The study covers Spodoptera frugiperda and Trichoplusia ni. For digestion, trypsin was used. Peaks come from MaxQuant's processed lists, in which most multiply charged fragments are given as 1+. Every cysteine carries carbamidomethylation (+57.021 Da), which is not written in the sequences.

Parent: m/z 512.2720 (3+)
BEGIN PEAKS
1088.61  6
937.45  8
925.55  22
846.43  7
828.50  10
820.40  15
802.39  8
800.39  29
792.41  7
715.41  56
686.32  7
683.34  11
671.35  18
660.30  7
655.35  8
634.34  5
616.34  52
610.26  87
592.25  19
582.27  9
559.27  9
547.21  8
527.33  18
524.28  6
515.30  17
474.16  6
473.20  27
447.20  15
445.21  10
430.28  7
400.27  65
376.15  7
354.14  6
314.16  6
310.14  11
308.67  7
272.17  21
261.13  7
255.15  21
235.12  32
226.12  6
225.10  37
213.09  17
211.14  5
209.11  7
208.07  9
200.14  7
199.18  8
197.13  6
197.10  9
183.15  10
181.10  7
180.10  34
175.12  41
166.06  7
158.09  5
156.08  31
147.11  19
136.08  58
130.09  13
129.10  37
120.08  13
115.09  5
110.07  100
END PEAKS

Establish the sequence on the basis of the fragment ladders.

Precursor m/z 512.2720, charge 3+, neutral mass 1533.794 Da.

y ladder, starting at 19.018 for water plus a proton, read from the C-terminus:
y1 175.12: +156.10 = R
y2 272.17: +97.05 = P
y3 400.27: +128.10 = K
y4 515.30: +115.03 = D
y5 616.34: +101.04 = T
y6 715.41: +99.07 = V
y7 828.50: +113.09 = L/I
y8 925.55: +97.05 = P
y9 1088.61: +163.06 = Y
Last y -> MH+ (whole peptide): 446.19 = an unresolved gap

The b-ion series, read from the N-terminus, with a start of 1.007 (one proton):
b2 235.12: +234.11 = maybe A + Y, or F + S, or H + P; order not shown
b4 447.20: +212.08 = maybe D + P; order not shown
b5 610.26: +163.06 = Y
b7 820.40: +210.14 = maybe L/I + P; order not shown

These singly charged ions give only part of the sequence: [gap 234.11][gap 212.08]YPLVTDKPR. Each L may be isoleucine.

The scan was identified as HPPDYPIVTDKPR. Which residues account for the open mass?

HP accounts for the 234.11 gap (calc. 234.112).
PD accounts for the 212.08 gap (calc. 212.080).
Calculated mass 1533.794 Da; observed 1533.794 Da.

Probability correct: 0.99
Identified fragments:
110.07 immonium H
136.08 immonium Y
158.09 y1-NH3
175.12 y1
183.15 int. PI-CO
211.14 int. PI
213.09 int. PD
235.12 b2
255.15 y2-NH3
272.17 y2
308.67 y5++
310.14 int. PPD
314.16 b3-H2O
376.15 int. PDY
400.27 y3
447.20 b4
473.20 int. PPDY
515.30 y4
559.27 b10-H2O++
582.27 a5
592.25 b5-H2O
610.26 b5
616.34 y5
683.34 int. PPDYPI
715.41 y6
802.39 b7-H2O
820.40 b7
828.50 y7
925.55 y8
1088.61 y9